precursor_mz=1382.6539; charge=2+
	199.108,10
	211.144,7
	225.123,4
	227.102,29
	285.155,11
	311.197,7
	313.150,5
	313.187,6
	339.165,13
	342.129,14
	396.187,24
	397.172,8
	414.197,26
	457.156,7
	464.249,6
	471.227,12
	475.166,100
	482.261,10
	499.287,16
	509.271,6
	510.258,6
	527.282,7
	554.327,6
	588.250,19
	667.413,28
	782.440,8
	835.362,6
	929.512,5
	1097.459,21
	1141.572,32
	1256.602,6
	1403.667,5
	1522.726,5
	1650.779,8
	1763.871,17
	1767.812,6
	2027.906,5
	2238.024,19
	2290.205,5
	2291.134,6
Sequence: ELNGLPIMESNYFDPSKIQLPEDD
Confidence: 0.90
Other possibilities: none found
Modified residues: none | Precursor error: -0.6 ppm | Intensity explained: 79% | Cleavages seen: 8 of 23 | From protein: NADH dehydrogenase [ubiquinone] 1 beta subcomplex subunit 11, mitochondrial (Ndufb11, A6JZT7) | Protein's organism: Rattus norvegicus | Order taken from the database: E1-G4, P6-E9, S10-Y12, P15-Q19, P21-D24
Peak assignments: PE-CO internal at 199.108; LP internal at 211.144; b2-H2O at 225.123; PE internal at 227.102; LNG internal at 285.155; PSK internal at 313.187; b3-H2O at 339.165; PED internal at 342.129; b4-H2O at 396.187; b4-NH3 at 397.172; b4 at 414.197; y4-H2O at 457.156; PIME internal at 471.227; y4 at 475.166; a5 at 499.287; b5-H2O at 509.271; b5-NH3 at 510.258; b5 at 527.282; PSKIQ internal at 554.327; y5 at 588.250; PSKIQL internal at 667.413; y10 at 1141.572; y11 at 1256.602; y12 at 1403.667; y15 at 1767.812; y19 at 2238.024

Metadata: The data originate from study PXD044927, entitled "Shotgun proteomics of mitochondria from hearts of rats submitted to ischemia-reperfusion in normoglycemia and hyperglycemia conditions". The sample under study is from Rattus norvegicus. Conditions of this sample: material: cardiac mitochondria; treatment: ex vivo ischemia-reperfusion; medium: hyperglycemic Krebs-Henseleit buffer. The digestion used trypsin. The instrument in this experiment was Q Exactive HF.